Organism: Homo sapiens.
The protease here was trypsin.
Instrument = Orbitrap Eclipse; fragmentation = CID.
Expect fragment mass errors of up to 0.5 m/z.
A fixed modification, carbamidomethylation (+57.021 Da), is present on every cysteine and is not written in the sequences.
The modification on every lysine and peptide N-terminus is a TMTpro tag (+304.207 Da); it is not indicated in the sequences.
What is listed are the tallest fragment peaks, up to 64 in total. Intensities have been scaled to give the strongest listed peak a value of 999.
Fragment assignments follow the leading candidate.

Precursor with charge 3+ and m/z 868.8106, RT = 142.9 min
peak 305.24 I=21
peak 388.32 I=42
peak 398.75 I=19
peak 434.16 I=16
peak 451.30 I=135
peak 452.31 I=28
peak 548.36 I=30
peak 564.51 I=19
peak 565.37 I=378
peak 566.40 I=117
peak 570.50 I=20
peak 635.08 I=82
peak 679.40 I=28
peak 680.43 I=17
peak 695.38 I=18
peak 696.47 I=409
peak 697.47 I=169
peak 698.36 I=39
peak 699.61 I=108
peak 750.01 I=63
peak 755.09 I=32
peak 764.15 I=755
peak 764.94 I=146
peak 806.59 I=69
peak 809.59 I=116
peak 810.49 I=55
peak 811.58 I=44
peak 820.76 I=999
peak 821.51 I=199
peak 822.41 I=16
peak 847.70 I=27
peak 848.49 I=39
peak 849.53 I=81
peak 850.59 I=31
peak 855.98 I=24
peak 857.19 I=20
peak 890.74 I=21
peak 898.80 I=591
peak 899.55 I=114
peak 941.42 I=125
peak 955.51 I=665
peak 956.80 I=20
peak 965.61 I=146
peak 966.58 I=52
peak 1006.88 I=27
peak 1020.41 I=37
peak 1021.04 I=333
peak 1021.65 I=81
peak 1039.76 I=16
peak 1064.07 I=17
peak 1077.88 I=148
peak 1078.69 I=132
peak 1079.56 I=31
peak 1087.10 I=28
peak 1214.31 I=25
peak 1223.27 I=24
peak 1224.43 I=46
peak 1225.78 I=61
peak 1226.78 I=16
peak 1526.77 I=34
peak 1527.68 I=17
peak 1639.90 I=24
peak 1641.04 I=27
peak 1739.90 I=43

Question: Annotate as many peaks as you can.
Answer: [(451.30, "y1"), (565.37, "y2"), (696.47, "y3"), (809.59, "y4"), (965.61, "y6"), (1078.69, "y7"), (695.38, "b3"), (570.50, "b7^2"), (635.08, "b8^2"), (699.61, "b9^2"), (1526.77, "b10"), (764.15, "b10^2"), (1639.90, "b11"), (820.76, "b11^2"), (898.80, "b13^2"), (1077.88, "b16^2"), (548.36, "y2-NH3"), (679.40, "y3-NH3"), (848.49, "y5-H2O"), (849.53, "y5-NH3"), (806.59, "b4-H2O"), (1021.65, "b6-NH3"), (755.09, "b10-H2O^2"), (955.51, "y14^2 or b14^2"), (566.40, "y2 13C"), (697.47, "y3 13C"), (810.49, "y4 13C"), (850.59, "y5-NH3 13C"), (966.58, "y6 13C"), (1079.56, "y7 13C"), (1527.68, "b10 13C"), (1641.04, "b11 13C")]

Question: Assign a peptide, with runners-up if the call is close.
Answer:
* FRSETITEEELVGLMNK	99%

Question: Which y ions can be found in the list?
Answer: y1, y2, y3, y4, y6 and y7.

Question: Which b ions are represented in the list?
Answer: b3, b7, b8, b9, b10, b11, b13 and b16.

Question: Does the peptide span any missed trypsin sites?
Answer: The count is 1, after R2.

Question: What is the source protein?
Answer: Carbonyl reductase [NADPH] 1 (CBR1, P16152), residues 158 to 174.